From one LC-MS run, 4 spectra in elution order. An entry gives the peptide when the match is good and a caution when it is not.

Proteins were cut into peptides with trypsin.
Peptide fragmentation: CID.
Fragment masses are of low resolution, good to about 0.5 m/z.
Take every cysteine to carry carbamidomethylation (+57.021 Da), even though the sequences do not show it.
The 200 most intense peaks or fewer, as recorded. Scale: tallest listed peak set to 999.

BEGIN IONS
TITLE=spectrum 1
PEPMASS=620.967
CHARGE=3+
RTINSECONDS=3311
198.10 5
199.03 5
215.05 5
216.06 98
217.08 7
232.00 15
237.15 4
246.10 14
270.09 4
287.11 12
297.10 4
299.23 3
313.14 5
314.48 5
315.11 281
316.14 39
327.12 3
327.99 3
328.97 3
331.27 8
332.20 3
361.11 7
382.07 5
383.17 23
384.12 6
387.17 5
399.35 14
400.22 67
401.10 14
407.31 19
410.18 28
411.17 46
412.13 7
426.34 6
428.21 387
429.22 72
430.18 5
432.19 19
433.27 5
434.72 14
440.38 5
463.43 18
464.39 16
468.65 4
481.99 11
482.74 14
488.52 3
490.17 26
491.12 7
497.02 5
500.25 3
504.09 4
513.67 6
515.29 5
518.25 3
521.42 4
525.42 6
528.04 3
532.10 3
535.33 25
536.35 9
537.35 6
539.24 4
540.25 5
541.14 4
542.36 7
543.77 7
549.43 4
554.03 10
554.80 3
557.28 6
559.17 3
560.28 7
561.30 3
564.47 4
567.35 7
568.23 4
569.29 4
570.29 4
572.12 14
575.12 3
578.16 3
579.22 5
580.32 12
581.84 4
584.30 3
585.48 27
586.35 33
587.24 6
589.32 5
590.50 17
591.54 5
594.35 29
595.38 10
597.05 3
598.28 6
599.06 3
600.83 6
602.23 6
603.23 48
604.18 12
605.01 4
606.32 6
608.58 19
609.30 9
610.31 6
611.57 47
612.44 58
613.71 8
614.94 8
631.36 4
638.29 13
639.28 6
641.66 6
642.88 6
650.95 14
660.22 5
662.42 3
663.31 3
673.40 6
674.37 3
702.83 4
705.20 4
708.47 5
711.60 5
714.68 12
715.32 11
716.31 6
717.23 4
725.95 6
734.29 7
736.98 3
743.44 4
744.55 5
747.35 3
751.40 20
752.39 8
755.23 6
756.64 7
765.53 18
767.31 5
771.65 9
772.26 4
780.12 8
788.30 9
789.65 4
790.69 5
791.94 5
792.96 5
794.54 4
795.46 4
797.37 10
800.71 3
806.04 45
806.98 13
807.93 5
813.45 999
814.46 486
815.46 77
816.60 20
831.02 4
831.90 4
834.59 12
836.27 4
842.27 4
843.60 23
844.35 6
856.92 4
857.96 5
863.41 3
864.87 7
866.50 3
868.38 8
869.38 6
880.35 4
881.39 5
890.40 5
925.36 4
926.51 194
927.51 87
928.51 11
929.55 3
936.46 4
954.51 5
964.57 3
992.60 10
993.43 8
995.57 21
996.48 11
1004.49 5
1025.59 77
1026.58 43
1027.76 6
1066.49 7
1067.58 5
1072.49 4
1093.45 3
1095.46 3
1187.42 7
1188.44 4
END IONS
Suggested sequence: ISECIPSFCTAYVVSK - moderate
Peak assignments: y2-H2O 216.06; y3-H2O 315.11; b4 490.17; b4 iso1 491.12; b5 603.23; b5 iso1 604.18

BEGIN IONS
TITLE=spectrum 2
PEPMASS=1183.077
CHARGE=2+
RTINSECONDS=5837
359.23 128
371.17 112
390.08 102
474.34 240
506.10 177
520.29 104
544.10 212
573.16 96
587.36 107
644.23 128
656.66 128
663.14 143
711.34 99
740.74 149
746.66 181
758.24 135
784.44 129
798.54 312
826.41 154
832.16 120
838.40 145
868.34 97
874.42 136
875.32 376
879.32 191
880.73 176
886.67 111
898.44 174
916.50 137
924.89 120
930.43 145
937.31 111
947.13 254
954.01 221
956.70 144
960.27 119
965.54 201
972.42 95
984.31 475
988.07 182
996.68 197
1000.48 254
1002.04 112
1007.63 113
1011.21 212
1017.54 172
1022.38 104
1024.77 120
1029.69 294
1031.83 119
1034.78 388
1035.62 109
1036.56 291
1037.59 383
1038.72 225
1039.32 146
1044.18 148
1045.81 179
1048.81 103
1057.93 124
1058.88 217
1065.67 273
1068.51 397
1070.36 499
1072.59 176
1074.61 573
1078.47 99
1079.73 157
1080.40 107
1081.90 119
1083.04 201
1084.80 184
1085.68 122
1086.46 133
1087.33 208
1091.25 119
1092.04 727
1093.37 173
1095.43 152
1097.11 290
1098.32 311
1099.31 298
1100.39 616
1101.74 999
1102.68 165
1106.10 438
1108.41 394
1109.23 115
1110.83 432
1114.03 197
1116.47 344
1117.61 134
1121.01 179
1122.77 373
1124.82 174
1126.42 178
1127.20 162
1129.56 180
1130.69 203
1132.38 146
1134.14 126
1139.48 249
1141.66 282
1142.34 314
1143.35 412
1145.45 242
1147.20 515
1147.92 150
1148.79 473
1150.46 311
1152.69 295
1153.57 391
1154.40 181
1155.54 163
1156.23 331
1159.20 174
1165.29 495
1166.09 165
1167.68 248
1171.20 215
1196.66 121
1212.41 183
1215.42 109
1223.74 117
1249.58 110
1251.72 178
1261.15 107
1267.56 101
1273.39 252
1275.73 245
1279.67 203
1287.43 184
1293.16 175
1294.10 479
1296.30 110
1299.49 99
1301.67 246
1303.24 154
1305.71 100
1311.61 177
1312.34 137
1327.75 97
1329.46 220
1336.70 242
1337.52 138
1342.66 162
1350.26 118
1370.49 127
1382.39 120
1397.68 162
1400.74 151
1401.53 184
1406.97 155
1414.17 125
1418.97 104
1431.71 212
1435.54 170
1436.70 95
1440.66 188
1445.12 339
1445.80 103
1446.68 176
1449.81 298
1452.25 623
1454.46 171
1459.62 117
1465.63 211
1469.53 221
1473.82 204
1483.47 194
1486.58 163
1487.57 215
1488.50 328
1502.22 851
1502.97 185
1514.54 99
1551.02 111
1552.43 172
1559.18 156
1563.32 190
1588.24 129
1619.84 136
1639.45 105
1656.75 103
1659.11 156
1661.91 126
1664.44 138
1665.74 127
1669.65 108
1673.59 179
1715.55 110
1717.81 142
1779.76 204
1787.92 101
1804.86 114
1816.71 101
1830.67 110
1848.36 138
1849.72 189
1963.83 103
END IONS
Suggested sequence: SLSDLAGGGSALGNEASTFLDIAAQ - high
Chemical formula: C100H161N27O39
Matched intensity: 10%
Peptide ends: one end was not made by the enzyme
Peak assignments: b6 587.36; b7 644.23; b9 758.24; b11-H2O 898.44; b11 916.50; y9 965.54; y10 1036.56; b13-H2O 1068.51; b13 1086.46; y11 1165.29; y11 iso1 1166.09; y12 1279.67; b15-H2O 1311.61; y13 1336.70; y13 iso1 1337.52; b16 1400.74; y14 1449.81; b17 1487.57; b19-H2O 1717.81; y20 1849.72; b21 1963.83

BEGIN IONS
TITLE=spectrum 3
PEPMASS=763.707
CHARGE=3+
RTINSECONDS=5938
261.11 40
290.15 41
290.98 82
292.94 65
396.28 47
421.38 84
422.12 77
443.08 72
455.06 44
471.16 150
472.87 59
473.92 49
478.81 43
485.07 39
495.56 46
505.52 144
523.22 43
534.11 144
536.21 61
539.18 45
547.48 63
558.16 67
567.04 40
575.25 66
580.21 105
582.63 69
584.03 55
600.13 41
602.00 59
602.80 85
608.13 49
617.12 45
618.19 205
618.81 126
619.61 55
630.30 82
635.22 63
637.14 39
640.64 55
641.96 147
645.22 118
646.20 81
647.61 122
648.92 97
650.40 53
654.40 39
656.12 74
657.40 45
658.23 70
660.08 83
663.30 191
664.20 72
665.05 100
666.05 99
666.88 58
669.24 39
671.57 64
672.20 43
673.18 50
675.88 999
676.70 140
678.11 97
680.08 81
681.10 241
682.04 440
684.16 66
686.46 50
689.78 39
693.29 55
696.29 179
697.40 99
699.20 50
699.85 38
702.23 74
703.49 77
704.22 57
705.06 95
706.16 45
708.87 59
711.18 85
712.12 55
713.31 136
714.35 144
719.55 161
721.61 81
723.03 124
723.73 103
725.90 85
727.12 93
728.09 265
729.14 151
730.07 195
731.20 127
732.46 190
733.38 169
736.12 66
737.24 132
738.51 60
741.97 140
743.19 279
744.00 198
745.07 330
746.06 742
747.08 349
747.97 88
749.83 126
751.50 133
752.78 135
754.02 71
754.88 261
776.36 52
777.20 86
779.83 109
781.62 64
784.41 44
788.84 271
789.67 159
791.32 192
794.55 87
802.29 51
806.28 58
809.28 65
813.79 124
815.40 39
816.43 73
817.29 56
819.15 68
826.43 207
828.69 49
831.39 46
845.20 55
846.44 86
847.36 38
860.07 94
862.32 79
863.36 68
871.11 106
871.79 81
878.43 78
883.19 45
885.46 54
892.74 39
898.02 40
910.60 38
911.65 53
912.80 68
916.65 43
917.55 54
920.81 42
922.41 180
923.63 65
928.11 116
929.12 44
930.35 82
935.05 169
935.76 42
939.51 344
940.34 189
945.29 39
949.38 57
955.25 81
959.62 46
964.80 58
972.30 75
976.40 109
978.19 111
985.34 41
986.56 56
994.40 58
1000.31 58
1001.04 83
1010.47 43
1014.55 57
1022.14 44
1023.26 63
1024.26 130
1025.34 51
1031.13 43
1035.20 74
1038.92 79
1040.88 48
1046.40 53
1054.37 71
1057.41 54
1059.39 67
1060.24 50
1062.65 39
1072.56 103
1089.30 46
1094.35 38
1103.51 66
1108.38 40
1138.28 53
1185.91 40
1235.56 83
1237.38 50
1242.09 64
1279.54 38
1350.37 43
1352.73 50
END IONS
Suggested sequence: N[+0.9840]GELANLLIDPEFAQEIMDR - high; NGELAN[+0.9840]LLIDPEFAQEIMDR - very low
The doubt is over which residue is modified.
Chemical formula: C99H157N25O35S
Matched intensity: 21%
Peak assignments, assuming the first: y2 290.15; y3 421.38; y4 534.11; y10(2+) 618.19; y5 663.30; y5 iso1 664.20; y11(2+) 675.88; b7-NH3 696.29; b7-NH3 iso1 697.40; b7 713.31; b13(2+) 714.35; y12(2+) 732.46; b14(2+) 749.83; y13(2+) 788.84; y6 791.32; b8 826.43; y7 862.32; b17(2+) 935.05; b9 939.51; b9 iso1 940.34; y10 1235.56

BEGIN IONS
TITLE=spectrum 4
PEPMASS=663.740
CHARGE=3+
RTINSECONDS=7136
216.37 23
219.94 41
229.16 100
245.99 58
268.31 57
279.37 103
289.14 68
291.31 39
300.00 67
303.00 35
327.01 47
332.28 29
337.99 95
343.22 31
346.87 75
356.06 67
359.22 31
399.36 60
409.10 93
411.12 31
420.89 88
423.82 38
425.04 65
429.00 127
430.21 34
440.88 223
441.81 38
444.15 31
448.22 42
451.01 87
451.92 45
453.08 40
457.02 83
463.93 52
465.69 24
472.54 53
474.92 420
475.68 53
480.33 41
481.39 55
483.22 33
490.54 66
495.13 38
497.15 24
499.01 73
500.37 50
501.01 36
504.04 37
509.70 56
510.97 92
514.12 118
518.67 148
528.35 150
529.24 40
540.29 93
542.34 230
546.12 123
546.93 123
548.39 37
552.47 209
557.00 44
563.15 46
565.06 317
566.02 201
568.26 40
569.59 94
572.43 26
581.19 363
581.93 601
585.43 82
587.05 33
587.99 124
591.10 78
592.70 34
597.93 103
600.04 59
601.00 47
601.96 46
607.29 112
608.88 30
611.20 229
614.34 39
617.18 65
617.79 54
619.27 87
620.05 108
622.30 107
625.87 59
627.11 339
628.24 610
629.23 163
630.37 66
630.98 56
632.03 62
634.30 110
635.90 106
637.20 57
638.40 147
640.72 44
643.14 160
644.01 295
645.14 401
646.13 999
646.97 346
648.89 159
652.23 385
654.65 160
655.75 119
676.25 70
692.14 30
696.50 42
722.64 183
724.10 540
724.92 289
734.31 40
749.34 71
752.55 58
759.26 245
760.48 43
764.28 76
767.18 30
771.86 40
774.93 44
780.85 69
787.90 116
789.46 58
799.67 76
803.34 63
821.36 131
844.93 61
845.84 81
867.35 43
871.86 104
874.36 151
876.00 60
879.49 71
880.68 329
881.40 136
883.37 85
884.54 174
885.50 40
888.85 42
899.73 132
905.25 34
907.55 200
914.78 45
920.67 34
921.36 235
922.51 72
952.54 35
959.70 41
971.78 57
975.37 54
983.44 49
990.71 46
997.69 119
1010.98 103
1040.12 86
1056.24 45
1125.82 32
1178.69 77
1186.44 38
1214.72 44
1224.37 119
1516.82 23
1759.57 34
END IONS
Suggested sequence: DLAEIPAPILAGIEILLVK as its M+1 isotope - low
Peak assignments: b2 229.16; y3 359.22; b4 429.00; b5 542.34; b12(2+) 581.19; y5 585.43; y6-H2O 696.50; y14(2+) 724.10; b15(2+) 759.26; b8-H2O 789.46; y17(2+) 880.68; y8 884.54; y8 iso1 885.50; b15 1516.82